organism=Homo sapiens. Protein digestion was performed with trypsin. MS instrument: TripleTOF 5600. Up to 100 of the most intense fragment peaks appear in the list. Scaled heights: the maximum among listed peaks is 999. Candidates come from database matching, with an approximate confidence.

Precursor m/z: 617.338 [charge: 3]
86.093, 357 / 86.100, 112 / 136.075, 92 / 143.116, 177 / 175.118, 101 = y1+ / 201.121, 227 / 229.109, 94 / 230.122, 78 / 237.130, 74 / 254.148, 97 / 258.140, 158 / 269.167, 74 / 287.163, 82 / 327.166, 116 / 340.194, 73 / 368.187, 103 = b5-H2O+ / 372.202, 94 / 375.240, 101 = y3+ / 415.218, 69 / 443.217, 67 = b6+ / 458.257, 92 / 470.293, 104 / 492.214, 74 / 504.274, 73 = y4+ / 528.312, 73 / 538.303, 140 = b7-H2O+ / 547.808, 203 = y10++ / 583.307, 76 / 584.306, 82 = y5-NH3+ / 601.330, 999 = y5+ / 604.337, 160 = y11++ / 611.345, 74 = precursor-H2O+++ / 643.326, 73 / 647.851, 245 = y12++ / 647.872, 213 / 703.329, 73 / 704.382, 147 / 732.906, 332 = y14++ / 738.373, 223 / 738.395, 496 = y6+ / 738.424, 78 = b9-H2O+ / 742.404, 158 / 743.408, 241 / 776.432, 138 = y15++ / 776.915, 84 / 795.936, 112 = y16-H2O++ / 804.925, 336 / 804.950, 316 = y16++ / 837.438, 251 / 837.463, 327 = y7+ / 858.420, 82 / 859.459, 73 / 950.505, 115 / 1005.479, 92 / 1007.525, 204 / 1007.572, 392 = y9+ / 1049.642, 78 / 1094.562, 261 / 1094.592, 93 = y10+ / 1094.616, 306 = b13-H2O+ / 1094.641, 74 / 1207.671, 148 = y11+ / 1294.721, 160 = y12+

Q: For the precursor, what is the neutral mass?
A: Neutral mass = 3 × (m/z − 1.00728) = 1848.992 Da.

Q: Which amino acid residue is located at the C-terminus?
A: Arginine, written R.

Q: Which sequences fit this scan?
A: AGLGSGLSLSGLVHPELSR, near certain, 99%

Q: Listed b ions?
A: b6.